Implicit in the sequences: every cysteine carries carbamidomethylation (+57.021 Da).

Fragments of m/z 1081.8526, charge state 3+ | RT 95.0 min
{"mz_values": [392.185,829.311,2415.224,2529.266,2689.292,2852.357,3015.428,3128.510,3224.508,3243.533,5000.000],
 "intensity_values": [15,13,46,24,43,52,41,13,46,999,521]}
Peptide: DLYYCNPESYLSHLIGHEGDGSLLSYLK
Estimated probability: 40%
Lower-ranked matches: DIYYCNPESYLSHLIGHEGDGSLLSYLK (20%)
Precursor neutral mass: 3242.536 Da
Peaks accounted for (first sequence): {"y22": 2415.224, "y23": 2529.266, "y24": 2689.292, "y25": 2852.357, "y26": 3015.428, "y27": 3128.510, "b3": 392.185, "prec": 3243.533}

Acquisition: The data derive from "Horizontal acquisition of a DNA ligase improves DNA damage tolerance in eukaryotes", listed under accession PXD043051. Sample origin: Adineta vaga. Experimental condition: material: whole animal soluble protein extract. The sample was digested using trypsin. Tandem mass spectra were obtained on timsTOF Pro.